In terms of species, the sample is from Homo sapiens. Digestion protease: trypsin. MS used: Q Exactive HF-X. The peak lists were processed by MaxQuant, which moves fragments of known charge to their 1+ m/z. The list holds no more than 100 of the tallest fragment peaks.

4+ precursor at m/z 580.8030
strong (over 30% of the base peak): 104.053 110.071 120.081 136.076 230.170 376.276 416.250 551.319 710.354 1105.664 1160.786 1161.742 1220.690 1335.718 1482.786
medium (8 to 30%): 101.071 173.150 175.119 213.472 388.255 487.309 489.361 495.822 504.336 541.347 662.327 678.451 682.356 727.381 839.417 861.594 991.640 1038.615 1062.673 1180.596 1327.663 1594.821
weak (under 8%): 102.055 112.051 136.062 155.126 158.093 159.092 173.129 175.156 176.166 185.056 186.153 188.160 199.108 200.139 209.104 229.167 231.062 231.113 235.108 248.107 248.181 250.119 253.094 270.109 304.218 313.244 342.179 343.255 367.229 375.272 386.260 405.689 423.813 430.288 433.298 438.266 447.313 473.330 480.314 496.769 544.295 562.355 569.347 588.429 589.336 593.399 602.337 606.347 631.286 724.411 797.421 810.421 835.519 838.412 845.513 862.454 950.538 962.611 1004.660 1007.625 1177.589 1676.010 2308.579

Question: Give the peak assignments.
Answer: 376.276 is y1; 504.336 is y2; 861.594 is y3; 495.822 is y4²⁺; 1105.664 is y5; 1220.690 is y6; 1335.718 is y7; 1482.786 is y8; 416.250 is b1; 710.354 is b3; 838.412 is b4; 487.309 is y2-NH3; 602.337 is y6-NH3²⁺; 388.255 is a1; 551.319 is a2; 682.356 is a3; 810.421 is a4; 231.062 is internal-DD; 101.071 is imm(Q); 102.055 is imm(E); 104.053 is imm(M); 120.081 is imm(F); 136.076 is imm(Y); 159.092 is imm(W); 230.170 is cleaved tag

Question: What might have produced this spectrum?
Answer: {"(+229.16)-WYMQFDDDEK(+229.16)QK(+229.16)": "firm"}